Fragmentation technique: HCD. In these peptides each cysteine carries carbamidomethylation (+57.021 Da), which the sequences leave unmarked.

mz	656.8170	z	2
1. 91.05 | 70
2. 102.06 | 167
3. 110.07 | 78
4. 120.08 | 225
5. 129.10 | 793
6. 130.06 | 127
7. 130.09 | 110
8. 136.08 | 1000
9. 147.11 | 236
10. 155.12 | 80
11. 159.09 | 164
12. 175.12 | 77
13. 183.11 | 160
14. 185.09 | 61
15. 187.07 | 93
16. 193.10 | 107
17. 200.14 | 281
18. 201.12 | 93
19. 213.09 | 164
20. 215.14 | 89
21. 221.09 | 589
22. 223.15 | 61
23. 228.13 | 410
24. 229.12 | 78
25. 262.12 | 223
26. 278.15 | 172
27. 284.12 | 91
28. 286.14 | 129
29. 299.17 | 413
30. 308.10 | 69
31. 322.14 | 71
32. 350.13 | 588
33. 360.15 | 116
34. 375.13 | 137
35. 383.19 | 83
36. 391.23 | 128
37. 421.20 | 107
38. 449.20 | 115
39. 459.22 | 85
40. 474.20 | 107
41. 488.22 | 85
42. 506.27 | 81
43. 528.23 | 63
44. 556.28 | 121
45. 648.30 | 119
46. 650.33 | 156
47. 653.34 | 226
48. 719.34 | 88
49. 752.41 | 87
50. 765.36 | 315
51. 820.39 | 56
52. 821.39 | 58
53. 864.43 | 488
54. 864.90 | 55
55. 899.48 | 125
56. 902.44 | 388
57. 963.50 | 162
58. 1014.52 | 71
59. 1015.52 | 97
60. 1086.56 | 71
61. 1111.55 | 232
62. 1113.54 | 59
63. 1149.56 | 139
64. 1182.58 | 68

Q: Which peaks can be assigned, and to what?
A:
mz,ion
102.06,immonium E
129.10,y1-H2O
130.09,y1-NH3
136.08,immonium Y
147.11,y1
187.07,int GE
193.10,a2
201.12,int EV-CO
221.09,b2
229.12,int EV
278.15,y2
286.14,int GEV
322.14,a3
350.13,b3
375.13,int VDC
391.23,y3
421.20,a4
449.20,b4
474.20,int VVDC
488.22,int DCVI
648.30,p-NH3++
650.33,y5
765.36,y6
864.43,y7
963.50,y8
1149.56,y10

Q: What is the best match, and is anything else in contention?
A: YGEVVDCVIMK
Confidence in the match: 99%
Runners-up: none in contention

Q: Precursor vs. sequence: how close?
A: The calculated m/z is 656.8174, so the error is -0.6 ppm.

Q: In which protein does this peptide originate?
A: DAZ-associated protein 1 (DAZAP1, Q96EP5), residues 33 to 43.

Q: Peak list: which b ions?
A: b2, b3 and b4.